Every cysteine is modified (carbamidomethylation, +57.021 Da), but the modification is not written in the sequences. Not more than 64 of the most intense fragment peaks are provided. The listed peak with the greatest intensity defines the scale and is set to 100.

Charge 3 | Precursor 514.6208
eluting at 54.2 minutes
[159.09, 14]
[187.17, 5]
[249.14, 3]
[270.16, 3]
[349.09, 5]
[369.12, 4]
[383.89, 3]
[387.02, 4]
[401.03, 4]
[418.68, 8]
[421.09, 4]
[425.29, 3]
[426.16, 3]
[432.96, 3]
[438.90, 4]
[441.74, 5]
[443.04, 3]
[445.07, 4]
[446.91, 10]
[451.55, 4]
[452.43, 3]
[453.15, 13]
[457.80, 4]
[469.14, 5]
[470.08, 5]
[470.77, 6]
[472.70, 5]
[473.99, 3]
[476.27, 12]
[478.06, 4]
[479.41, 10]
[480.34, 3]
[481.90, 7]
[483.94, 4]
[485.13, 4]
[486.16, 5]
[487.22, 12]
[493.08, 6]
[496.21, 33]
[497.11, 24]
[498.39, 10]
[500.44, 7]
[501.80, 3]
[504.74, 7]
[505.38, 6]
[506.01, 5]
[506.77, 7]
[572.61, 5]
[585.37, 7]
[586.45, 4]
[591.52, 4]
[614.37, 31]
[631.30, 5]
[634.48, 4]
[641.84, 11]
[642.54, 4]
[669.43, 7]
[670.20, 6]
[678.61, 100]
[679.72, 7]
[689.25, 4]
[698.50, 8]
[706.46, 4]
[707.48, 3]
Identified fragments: 159.09 is a2, 446.91 is y12-H2O+++ or y12-NH3+++, 453.15 is b4, 476.27 is b9++, 641.84 is b12++, 678.61 is y12++, 706.46 is y6
Putative IDs:
#1 SVEHRGGLDAFLLK [confident, 99%]
PTMs: none; Backbone bonds with an ion: 5 of 13; Neutral mass: 1540.841 Da

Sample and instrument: The proteins had been digested by trypsin. The mass spectrometer was LTQ Orbitrap Elite. Expect fragment mass errors of up to 0.5 m/z.